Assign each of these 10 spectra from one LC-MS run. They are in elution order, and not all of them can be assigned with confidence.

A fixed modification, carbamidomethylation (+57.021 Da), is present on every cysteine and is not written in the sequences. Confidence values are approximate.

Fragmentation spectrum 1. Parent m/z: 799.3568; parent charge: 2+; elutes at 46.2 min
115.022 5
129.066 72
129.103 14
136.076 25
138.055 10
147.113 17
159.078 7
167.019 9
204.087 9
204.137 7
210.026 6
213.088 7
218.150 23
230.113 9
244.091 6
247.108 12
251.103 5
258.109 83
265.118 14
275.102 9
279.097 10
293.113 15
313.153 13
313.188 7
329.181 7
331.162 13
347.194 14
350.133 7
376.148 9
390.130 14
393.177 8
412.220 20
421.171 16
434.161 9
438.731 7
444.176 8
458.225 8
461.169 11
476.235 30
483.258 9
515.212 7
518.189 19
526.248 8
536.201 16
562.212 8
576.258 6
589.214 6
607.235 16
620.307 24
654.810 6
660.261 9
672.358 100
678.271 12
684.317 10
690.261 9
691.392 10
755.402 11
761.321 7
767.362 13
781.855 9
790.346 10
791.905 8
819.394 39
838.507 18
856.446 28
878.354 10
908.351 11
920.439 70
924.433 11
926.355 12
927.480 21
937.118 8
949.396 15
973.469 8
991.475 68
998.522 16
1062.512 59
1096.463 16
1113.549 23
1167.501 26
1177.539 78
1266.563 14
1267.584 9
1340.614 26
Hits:
#1 SAATVAFACEAM[Oxidation]HSK selected as M+1 | 90%
Explained intensity: 14%
Fragment ions: 147.113 is y(1) +K; 878.354 is y(7); 949.396 is y(8) +A; 1096.463 is y(9) +F; 1167.501 is y(10) +A; 1266.563 is y(11) +V; 684.317 is y(12)++ +T; 159.078 is b(2) +SA; 230.113 is b(3) +A; 331.162 is b(4) +T; 129.103 is y(1)-H2O; 313.153 is b(4)-H2O; 412.220 is b(5)-H2O; 483.258 is b(6)-H2O; 790.346 is p-NH3++

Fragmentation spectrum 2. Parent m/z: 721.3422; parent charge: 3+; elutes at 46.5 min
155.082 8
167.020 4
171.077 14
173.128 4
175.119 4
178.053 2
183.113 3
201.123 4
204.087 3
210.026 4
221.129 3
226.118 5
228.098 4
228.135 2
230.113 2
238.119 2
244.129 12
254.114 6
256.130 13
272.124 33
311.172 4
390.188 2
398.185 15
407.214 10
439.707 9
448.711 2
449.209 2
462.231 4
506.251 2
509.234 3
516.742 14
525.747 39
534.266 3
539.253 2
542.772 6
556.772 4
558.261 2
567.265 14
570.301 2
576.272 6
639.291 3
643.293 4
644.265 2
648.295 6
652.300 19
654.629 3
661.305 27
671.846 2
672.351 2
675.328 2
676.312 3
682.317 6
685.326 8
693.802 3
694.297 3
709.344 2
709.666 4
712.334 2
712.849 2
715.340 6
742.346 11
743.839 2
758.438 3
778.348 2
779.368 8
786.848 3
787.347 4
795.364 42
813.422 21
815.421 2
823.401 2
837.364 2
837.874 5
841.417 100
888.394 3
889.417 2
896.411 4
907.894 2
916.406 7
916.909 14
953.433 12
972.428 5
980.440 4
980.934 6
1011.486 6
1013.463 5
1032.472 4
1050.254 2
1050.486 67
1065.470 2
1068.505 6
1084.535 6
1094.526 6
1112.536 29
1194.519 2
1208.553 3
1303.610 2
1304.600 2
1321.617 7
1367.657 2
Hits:
#1 AGLRGDDGVP[Oxidation]GTPGTP[Oxidation]GYTGER | 90%
Precursor error: +0.5 ppm; Explained intensity: 71%
Fragment ions: 175.119 is y(1) +R; 462.231 is y(4) +TGE; 682.317 is y(6) +GY; 795.364 is y(7) +P[Oxidation]; 398.185 is y(7)++; 896.411 is y(8) +T; 448.711 is y(8)++; 953.433 is y(9) +G; 1050.486 is y(10) +P; 525.747 is y(10)++; 576.272 is y(11)++ +T; 1208.553 is y(12) +G; 661.305 is y(13)++ +P[Oxidation]; 570.301 is b(6); 685.326 is b(7) +D; 742.346 is b(8) +G; 841.417 is b(9) +V; 1011.486 is b(11) +P[Oxidation]G; 506.251 is b(11)++; 1112.536 is b(12) +T; 556.772 is b(12)++; 1367.657 is b(15) +PGT; 439.707 is y(8)-H2O++; 1032.472 is y(10)-H2O; 516.742 is y(10)-H2O++; 567.265 is y(11)-H2O++; 652.300 is y(13)-H2O++; 823.401 is b(9)-H2O; 1094.526 is b(12)-H2O; 675.328 is b(15)-H2O++; 813.422 is a(9); 1084.535 is a(12); 715.340 is p-H2O+++; 155.082 is int(PG); 171.077 is int(P[Oxidation]G); 238.119 is int(GTP-H2O); 256.130 is int(GTP); 272.124 is int(DGV); 449.209 is y(8)++ isotope

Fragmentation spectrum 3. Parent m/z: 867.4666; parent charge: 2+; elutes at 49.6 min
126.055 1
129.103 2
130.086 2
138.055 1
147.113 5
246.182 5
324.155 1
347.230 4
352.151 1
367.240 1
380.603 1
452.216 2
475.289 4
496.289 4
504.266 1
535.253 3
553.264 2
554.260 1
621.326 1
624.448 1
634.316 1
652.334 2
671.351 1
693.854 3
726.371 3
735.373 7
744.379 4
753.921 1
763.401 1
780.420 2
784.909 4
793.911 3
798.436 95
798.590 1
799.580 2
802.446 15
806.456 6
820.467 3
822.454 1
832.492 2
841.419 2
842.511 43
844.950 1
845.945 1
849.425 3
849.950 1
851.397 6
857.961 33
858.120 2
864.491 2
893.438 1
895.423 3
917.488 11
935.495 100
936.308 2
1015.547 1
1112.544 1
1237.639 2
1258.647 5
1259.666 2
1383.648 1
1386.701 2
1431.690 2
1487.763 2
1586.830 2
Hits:
#1 EPLRPQVDPPEQTVK selected as M+1 | 99%
Explained intensity: 75%
Fragment ions: 147.113 is y(1) +K; 246.182 is y(2) +V; 347.230 is y(3) +T; 475.289 is y(4) +Q; 798.436 is y(7) +PPE; 1237.639 is y(11); 753.921 is y(13)++ +LR; 802.446 is y(14)++ +P; 496.289 is b(4); 820.467 is b(7) +PQV; 935.495 is b(8) +D; 1258.647 is b(11) +PPE; 1386.701 is b(12) +Q; 693.854 is b(12)++; 1487.763 is b(13) +T; 744.379 is b(13)++; 1586.830 is b(14) +V; 793.911 is b(14)++; 129.103 is y(1)-H2O; 130.086 is y(1)-NH3; 780.420 is y(7)-H2O; 917.488 is b(8)-H2O; 735.373 is b(13)-H2O++; 784.909 is b(14)-H2O++; 857.961 is p-H2O++; 324.155 is int(PPE); 452.216 is int(PPEQ); 553.264 is int(PPEQT); 634.316 is int(PQVDPP); 652.334 is int(PPEQTV)

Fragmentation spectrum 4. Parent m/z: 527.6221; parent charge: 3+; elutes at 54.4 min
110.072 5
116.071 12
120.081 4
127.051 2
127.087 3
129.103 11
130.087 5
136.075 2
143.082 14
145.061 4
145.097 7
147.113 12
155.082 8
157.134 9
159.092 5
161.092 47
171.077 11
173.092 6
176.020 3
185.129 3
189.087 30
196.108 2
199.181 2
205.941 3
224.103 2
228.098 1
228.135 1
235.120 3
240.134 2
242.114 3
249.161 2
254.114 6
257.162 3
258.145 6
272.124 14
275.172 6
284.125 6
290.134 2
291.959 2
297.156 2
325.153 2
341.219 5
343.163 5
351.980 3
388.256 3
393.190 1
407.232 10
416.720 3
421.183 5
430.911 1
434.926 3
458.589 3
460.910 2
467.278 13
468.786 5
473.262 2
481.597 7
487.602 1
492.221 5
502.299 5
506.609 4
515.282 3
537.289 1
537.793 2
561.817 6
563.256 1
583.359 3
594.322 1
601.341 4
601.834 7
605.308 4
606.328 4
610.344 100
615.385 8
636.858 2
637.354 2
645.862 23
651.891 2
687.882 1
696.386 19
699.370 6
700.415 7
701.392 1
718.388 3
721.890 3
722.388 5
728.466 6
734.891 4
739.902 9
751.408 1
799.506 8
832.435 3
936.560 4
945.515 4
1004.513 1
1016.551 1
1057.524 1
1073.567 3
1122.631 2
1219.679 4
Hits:
#1 TSTAPGEHAILNLQK selected as M+1 | 99%
Explained intensity: 69%
Fragment ions: 147.113 is y(1) +K; 275.172 is y(2) +Q; 388.256 is y(3) +L; 502.299 is y(4) +N; 615.385 is y(5) +L; 728.466 is y(6) +I; 799.506 is y(7) +A; 936.560 is y(8) +H; 468.786 is y(8)++; 1122.631 is y(10) +GE; 561.817 is y(10)++; 1219.679 is y(11) +P; 610.344 is y(11)++; 645.862 is y(12)++ +A; 430.911 is y(12)+++; 696.386 is y(13)++ +T; 739.902 is y(14)++ +S; 189.087 is b(2) +TS; 290.134 is b(3) +T; 129.103 is y(1)-H2O; 130.087 is y(1)-NH3; 257.162 is y(2)-H2O; 258.145 is y(2)-NH3; 601.341 is y(11)-H2O++; 601.834 is y(11)-NH3++; 636.858 is y(12)-H2O++; 637.354 is y(12)-NH3++; 171.077 is b(2)-H2O; 272.124 is b(3)-H2O; 343.163 is b(4)-H2O; 161.092 is a(2); 127.087 is int(PG-CO); 145.097 is int(TA-CO); 155.082 is int(PG); 157.134 is int(AI-CO); 173.092 is int(TA); 185.129 is int(AI); 228.135 is int(LN); 284.125 is int(PGE); 341.219 is int(ILN); 421.183 is int(PGEH); 492.221 is int(PGEHA); 605.308 is int(PGEHAI); 110.072 is immonium H

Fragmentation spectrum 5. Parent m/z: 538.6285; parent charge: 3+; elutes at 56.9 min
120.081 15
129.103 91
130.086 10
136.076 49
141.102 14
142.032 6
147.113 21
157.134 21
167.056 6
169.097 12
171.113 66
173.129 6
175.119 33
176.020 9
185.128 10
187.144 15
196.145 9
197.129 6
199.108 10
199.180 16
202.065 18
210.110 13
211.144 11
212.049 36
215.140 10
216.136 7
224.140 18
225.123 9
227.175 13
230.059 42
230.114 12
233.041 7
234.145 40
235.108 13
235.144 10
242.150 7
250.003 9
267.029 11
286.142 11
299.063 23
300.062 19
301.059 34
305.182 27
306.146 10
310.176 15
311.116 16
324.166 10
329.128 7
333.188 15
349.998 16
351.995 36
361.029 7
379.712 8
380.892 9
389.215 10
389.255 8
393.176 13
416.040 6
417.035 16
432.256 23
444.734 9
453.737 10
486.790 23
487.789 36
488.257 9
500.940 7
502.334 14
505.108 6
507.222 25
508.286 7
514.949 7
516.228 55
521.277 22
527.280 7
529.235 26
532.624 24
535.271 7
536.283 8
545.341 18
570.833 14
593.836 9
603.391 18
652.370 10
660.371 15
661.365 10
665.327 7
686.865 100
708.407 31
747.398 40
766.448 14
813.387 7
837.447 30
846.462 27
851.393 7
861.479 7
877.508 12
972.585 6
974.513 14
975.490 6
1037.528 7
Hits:
#1 [Acetyl]-AKGEVLHEYIVTGR | 75%
#2 something unlisted | 25%
Fragment ions: 175.119 is y(1) +R; 333.188 is y(3) +TG; 432.256 is y(4) +V; 545.341 is y(5) +I; 708.407 is y(6) +Y; 837.447 is y(7) +E; 974.513 is y(8) +H; 593.836 is y(10)++ +VL; 686.865 is y(12)++ +GE; 242.150 is b(2) +[Acetyl]-AK; 527.280 is b(5) +GEV; 389.215 is b(7)++ +LH; 453.737 is b(8)++ +E; 535.271 is b(9)++ +Y; 224.140 is b(2)-H2O; 225.123 is b(2)-NH3; 444.734 is b(8)-H2O++; 532.624 is p-H2O+++; 286.142 is int(GEV); 136.076 is immonium Y

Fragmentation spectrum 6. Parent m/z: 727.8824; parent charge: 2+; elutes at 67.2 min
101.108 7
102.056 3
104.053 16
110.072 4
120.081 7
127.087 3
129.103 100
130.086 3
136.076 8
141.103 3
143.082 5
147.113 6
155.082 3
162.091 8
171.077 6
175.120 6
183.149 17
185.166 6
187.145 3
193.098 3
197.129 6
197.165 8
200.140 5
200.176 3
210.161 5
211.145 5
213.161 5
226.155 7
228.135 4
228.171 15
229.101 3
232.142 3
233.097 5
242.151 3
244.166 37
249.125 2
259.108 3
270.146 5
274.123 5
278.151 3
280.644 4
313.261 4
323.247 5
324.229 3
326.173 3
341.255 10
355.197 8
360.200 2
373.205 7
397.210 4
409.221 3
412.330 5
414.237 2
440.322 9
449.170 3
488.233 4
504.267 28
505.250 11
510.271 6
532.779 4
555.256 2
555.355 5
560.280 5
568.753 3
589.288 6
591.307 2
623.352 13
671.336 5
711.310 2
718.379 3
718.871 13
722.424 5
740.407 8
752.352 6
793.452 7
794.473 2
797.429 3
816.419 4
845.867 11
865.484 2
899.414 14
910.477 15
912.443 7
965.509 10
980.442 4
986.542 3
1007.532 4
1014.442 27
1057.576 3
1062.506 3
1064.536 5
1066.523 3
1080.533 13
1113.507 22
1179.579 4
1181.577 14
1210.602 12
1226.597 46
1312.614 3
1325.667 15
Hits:
#1 KVLVDFYTDEPK selected as M+1 | 99%
Explained intensity: 55%
Fragment ions: 147.113 is y(1) +K; 244.166 is y(2) +P; 373.205 is y(3) +E; 488.233 is y(4) +D; 589.288 is y(5) +T; 752.352 is y(6) +Y; 899.414 is y(7) +F; 1014.442 is y(8) +D; 1113.507 is y(9) +V; 1226.597 is y(10) +L; 1325.667 is y(11) +V; 228.171 is b(2) +KV; 341.255 is b(3) +L; 440.322 is b(4) +V; 555.355 is b(5) +D; 865.484 is b(7) +FY; 1210.602 is b(10) +TDE; 129.103 is y(1)-H2O; 130.086 is y(1)-NH3; 226.155 is y(2)-H2O; 355.197 is y(3)-H2O; 210.161 is b(2)-H2O; 211.145 is b(2)-NH3; 323.247 is b(3)-H2O; 324.229 is b(3)-NH3; 1064.536 is b(9)-NH3; 101.108 is a(1); 200.176 is a(2); 313.261 is a(3); 412.330 is a(4); 718.379 is p-H2O++; 718.871 is p-NH3++; 185.166 is int(VL-CO); 213.161 is int(VL); 102.056 is immonium E; 120.081 is immonium F; 136.076 is immonium Y

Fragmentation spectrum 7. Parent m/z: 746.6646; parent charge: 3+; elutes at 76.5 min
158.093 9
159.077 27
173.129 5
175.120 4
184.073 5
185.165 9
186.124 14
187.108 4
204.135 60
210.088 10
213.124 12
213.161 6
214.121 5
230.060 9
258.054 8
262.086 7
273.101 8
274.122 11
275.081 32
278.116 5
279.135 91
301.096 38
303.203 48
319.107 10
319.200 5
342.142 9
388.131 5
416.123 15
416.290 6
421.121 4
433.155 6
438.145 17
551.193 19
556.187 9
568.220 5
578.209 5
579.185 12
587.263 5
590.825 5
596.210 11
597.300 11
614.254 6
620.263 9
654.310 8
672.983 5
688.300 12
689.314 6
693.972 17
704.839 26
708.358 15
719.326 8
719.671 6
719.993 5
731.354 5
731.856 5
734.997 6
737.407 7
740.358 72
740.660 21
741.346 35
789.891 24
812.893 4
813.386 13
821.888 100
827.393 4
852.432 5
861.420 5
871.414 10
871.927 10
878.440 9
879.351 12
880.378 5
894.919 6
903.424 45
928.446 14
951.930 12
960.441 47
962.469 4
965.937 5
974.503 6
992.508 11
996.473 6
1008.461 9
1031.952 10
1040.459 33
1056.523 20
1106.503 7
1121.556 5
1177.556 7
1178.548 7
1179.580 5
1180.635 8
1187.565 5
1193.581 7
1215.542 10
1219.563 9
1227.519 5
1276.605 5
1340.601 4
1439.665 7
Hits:
#1 GTCNYYATNHGFW[Dioxidation]M[Oxidation]AIVGK | 85%
#2 something unlisted | 15%
Precursor error: +2.2 ppm; Explained intensity: 63%
Fragment ions: 204.135 is y(2) +GK; 303.203 is y(3) +V; 416.290 is y(4) +I; 852.432 is y(7) +W[Dioxidation]M[Oxidation]A; 1056.523 is y(9) +GF; 1193.581 is y(10) +H; 597.300 is y(10)++; 654.310 is y(11)++ +N; 704.839 is y(12)++ +T; 740.358 is y(13)++ +A; 821.888 is y(14)++ +Y; 903.424 is y(15)++ +Y; 960.441 is y(16)++ +N; 1040.459 is y(17)++ +C; 693.972 is y(17)+++; 159.077 is b(2) +GT; 319.107 is b(3) +C; 433.155 is b(4) +N; 596.210 is b(5) +Y; 186.124 is y(2)-H2O; 187.108 is y(2)-NH3; 708.358 is y(13)-CH4SO++; 731.354 is y(13)-H2O++; 789.891 is y(14)-CH4SO++; 812.893 is y(14)-H2O++; 813.386 is y(14)-NH3++; 894.919 is y(15)-NH3++; 928.446 is y(16)-CH4SO++; 951.930 is y(16)-NH3++; 1008.461 is y(17)-CH4SO++; 1031.952 is y(17)-NH3++; 301.096 is b(3)-H2O; 416.123 is b(4)-NH3; 578.209 is b(5)-H2O; 579.185 is b(5)-NH3; 568.220 is a(5); 740.660 is p-H2O+++; 185.165 is int(IV-CO); 213.161 is int(IV); 262.086 is int(TC); 275.081 is int(CN); 278.116 is int(NY); 438.145 is int(CNY); 731.856 is y(13)-H2O++ isotope

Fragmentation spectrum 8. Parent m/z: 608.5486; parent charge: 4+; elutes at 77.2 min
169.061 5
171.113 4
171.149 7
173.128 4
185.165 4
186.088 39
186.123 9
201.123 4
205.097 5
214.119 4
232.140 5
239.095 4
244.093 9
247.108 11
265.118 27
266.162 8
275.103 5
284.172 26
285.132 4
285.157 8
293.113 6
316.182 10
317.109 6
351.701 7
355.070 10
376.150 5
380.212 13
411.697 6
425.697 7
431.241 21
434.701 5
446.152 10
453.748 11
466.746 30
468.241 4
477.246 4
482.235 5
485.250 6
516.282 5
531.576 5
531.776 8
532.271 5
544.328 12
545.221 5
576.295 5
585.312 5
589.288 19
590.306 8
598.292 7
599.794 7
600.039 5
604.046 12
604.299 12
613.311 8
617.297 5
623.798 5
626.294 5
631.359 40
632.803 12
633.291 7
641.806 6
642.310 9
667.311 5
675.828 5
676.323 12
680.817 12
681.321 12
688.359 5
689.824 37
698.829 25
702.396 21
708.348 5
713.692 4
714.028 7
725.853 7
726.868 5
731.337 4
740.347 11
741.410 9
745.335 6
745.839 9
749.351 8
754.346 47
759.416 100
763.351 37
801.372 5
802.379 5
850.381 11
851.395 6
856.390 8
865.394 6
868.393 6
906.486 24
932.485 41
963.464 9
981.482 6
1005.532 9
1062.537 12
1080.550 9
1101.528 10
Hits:
#1 EYTLHSHIVN[Deamidated]SNEFGASLFHK | 90%
#2 EYTLHSHIVNSN[Deamidated]EFGASLFHK | 5%
Precursor error: +2.0 ppm; Explained intensity: 67%
Fragment ions (top candidate): 284.172 is y(2) +HK; 431.241 is y(3) +F; 544.328 is y(4) +L; 631.359 is y(5) +S; 316.182 is y(5)++; 702.396 is y(6) +A; 351.701 is y(6)++; 759.416 is y(7) +G; 380.212 is y(7)++; 906.486 is y(8) +F; 453.748 is y(8)++; 676.323 is y(12)++; 725.853 is y(13)++ +V; 642.310 is y(17)+++; 713.692 is y(19)+++ +TL; 293.113 is b(2) +EY; 731.337 is b(6); 868.393 is b(7) +H; 434.701 is b(7)++; 981.482 is b(8) +I; 1080.550 is b(9) +V; 598.292 is b(10)++ +N[Deamidated]; 641.806 is b(11)++ +S; 698.829 is b(12)++ +N; 763.351 is b(13)++ +E; 865.394 is b(15)++ +FG; 266.162 is y(2)-H2O; 741.410 is y(7)-H2O; 667.311 is y(12)-H2O++; 275.103 is b(2)-H2O; 376.150 is b(3)-H2O; 626.294 is b(5)-H2O; 850.381 is b(7)-H2O; 425.697 is b(7)-H2O++; 963.464 is b(8)-H2O; 482.235 is b(8)-H2O++; 1062.537 is b(9)-H2O; 531.776 is b(9)-H2O++; 589.288 is b(10)-H2O++; 632.803 is b(11)-H2O++; 633.291 is b(11)-NH3++; 689.824 is b(12)-H2O++; 754.346 is b(13)-H2O++; 856.390 is b(15)-H2O++; 265.118 is a(2); 604.046 is p-H2O++++; 604.299 is p-NH3++++; 173.128 is int(SL-CO); 201.123 is int(SL); 205.097 is int(FG); 244.093 is int(NE); 317.109 is int(N[Deamidated]SN); 446.152 is int(N[Deamidated]SNE); 485.250 is int(SLFH); 714.028 is y(19)+++ isotope

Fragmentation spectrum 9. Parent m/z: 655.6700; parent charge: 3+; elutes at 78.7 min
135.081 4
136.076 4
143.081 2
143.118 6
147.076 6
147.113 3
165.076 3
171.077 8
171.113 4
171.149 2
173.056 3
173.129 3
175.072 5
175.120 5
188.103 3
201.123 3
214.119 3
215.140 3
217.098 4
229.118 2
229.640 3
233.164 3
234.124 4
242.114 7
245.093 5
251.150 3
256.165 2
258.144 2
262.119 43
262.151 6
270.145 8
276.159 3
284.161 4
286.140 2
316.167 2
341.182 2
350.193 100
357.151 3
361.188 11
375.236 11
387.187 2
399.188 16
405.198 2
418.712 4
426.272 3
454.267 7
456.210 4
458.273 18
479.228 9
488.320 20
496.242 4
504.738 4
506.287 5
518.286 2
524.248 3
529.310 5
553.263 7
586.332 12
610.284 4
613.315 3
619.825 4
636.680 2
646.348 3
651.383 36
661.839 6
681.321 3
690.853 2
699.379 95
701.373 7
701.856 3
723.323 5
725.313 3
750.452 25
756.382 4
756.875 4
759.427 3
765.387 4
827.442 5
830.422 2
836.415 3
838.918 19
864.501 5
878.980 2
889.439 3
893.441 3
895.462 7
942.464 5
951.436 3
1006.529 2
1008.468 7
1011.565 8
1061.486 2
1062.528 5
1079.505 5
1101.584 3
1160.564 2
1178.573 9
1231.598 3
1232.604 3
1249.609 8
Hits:
#1 SSLFQYHDQVLQIEEK selected as M+1 | 90%
Explained intensity: 12%
Fragment ions: 147.113 is y(1) +K; 276.159 is y(2) +E; 405.198 is y(3) +E; 518.286 is y(4) +I; 646.348 is y(5) +Q; 759.427 is y(6) +L; 1101.584 is y(9) +DQV; 619.825 is y(10)++ +H; 765.387 is y(12)++ +QY; 838.918 is y(13)++ +F; 895.462 is y(14)++ +L; 175.072 is b(2) +SS; 258.144 is y(2)-H2O; 387.187 is y(3)-H2O; 756.382 is y(12)-H2O++; 756.875 is y(12)-NH3++; 270.145 is b(3)-H2O; 836.415 is b(14)-NH3++; 147.076 is a(2); 136.076 is immonium Y

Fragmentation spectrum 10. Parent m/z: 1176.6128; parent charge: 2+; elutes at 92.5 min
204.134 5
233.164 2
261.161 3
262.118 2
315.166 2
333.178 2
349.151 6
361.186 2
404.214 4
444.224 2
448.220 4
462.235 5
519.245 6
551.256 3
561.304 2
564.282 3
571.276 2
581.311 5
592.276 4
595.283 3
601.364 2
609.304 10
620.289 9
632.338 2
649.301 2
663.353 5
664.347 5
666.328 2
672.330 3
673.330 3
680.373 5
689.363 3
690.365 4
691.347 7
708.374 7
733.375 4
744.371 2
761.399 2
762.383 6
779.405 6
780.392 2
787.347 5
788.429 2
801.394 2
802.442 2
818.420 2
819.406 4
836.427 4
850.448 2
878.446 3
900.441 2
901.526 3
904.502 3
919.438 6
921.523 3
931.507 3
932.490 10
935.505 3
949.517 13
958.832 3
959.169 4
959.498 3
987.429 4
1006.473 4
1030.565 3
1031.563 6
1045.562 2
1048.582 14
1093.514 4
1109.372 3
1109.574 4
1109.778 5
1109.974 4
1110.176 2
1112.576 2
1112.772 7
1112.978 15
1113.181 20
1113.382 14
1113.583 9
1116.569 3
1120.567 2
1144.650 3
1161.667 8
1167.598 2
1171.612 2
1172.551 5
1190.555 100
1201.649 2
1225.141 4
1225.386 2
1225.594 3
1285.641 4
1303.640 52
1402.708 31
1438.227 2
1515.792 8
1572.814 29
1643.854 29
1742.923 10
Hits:
#1 FLSNFVAGLVLPSSGEITDAEGK selected as M+1 | 99%
Explained intensity: 71%
Fragment ions: 204.134 is y(2) +GK; 333.178 is y(3) +E; 404.214 is y(4) +A; 519.245 is y(5) +D; 620.289 is y(6) +T; 733.375 is y(7) +I; 919.438 is y(9) +GE; 1006.473 is y(10) +S; 1093.514 is y(11) +S; 1190.555 is y(12) +P; 1303.640 is y(13) +L; 1402.708 is y(14) +V; 1515.792 is y(15) +L; 1572.814 is y(16) +G; 1643.854 is y(17) +A; 1742.923 is y(18) +V; 261.161 is b(2) +FL; 462.235 is b(4) +SN; 609.304 is b(5) +F; 708.374 is b(6) +V; 779.405 is b(7) +A; 836.427 is b(8) +G; 949.517 is b(9) +L; 1048.582 is b(10) +V; 1161.667 is b(11) +L; 315.166 is y(3)-H2O; 1172.551 is y(12)-H2O; 1285.641 is y(13)-H2O; 444.224 is b(4)-H2O; 592.276 is b(5)-NH3; 690.365 is b(6)-H2O; 691.347 is b(6)-NH3; 761.399 is b(7)-H2O; 762.383 is b(7)-NH3; 818.420 is b(8)-H2O; 819.406 is b(8)-NH3; 931.507 is b(9)-H2O; 932.490 is b(9)-NH3; 1030.565 is b(10)-H2O; 1031.563 is b(10)-NH3; 1144.650 is b(11)-NH3; 233.164 is a(2); 581.311 is a(5); 680.373 is a(6); 921.523 is a(9); 1167.598 is p-NH3++; 262.118 is int(NF); 349.151 is int(SNF); 361.186 is int(NFV); 448.220 is int(SNFV); 571.276 is int(PSSGEI)

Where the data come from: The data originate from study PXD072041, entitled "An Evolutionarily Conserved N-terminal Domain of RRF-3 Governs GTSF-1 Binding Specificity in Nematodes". Organisms in this study: Caenorhabditis briggsae and Pristionchus pacificus. Sample details: material: whole animals (gravid adults); genotype: wild type; treatment: IgG control (rabbit IgG); time: adult; extract: immunoprecipitation. Proteolytic enzyme: trypsin. Fragment spectra were generated by HCD and measured on Q Exactive Plus.